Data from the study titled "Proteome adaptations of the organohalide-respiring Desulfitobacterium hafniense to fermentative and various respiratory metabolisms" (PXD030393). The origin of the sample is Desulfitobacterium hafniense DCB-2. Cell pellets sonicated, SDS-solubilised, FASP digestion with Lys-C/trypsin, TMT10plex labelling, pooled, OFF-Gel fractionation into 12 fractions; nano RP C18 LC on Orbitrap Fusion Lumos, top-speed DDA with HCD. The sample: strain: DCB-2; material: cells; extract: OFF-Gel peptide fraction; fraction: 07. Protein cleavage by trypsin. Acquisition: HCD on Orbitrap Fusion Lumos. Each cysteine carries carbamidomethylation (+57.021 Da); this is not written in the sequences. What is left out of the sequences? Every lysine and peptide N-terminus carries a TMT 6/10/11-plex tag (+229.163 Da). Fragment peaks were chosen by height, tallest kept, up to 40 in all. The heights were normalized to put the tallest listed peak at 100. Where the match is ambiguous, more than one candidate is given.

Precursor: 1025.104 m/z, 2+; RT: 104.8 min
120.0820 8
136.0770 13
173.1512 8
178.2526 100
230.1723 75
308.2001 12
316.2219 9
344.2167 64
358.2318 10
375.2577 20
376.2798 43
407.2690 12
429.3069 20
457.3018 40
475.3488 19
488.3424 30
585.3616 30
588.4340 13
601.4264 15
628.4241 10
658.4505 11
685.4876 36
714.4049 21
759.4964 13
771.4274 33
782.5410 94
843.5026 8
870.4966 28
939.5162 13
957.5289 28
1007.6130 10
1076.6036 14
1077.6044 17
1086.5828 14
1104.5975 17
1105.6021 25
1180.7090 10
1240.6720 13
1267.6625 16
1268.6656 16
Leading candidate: NIQEGVSFYPPLVK
Estimated confidence: 99%
Elemental formula: C91[13C]8H155N19[15N]2O25
Calculated monoisotopic mass: 2048.1712 Da
Share of listed intensity explained: 71%
Cleavages seen: 13 of 13
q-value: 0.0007
Source protein: Phosphodiester glycosidase domain-containing protein (Dhaf_2779, B8FX84)
Protein positions: 210-223
Taxon: Desulfitobacterium hafniense
Precursor neutral mass: 2048.193 Da
Fragment ions:
120.0820 8 imm(F)
136.0770 13 imm(Y)
173.1512 8 ?
178.2526 100 ?
230.1723 75 intact tag
308.2001 12 int(PPL)
316.2219 9 a1
344.2167 64 b1
358.2318 10 ?
375.2577 20 ?
376.2798 43 y1
407.2690 12 int(PPLV)
429.3069 20 a2
457.3018 40 b2
475.3488 19 y2
488.3424 30 ?
585.3616 30 b3
588.4340 13 y3
601.4264 15 ?
628.4241 10 ?
658.4505 11 ?
685.4876 36 y4
714.4049 21 b4
759.4964 13 ?
771.4274 33 b5
782.5410 94 y5
843.5026 8 ?
870.4966 28 b6
939.5162 13 b7-18
957.5289 28 b7
1007.6130 10 ?
1076.6036 14 a8
1077.6044 17 a8 isotope
1086.5828 14 b8-18
1104.5975 17 b8
1105.6021 25 ?
1180.7090 10 ?
1240.6720 13 ?
1267.6625 16 b9
1268.6656 16 b9 isotope